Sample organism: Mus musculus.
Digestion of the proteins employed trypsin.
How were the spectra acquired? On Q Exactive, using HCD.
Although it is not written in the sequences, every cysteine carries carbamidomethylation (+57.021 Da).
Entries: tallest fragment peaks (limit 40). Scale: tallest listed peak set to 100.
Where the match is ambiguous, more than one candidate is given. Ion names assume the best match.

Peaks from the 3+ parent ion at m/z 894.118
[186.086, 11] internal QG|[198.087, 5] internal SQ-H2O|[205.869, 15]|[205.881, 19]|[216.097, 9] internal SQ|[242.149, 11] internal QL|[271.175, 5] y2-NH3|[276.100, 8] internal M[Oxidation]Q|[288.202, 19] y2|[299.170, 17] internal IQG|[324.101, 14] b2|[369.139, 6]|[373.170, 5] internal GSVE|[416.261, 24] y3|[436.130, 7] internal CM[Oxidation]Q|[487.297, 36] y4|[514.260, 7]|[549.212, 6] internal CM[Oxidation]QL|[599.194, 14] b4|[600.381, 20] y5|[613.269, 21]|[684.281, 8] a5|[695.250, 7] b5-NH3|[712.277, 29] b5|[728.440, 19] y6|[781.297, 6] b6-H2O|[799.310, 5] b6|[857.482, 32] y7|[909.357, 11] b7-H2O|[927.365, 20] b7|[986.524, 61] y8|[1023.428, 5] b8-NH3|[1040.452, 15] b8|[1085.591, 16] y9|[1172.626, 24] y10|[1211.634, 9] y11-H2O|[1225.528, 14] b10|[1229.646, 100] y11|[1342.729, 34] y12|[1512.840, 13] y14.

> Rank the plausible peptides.
YCM[Oxidation]QLSQIQGLIGSVEEQLAQLR
Confidence in the match: near certain, 99%
Other candidates: none in contention

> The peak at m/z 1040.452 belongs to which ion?
The peak at m/z 1040.452 is b8: the first 8 residues (YCMQLSQI), charge 1+.

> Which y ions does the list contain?
y2, y3, y4, y5, y6, y7, y8, y9, y10, y11, y12 and y14.

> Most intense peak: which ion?
The peak at m/z 1229.646 is assigned to y11, which represents the last 11 residues (GSVEEQLAQLR), charge 1+.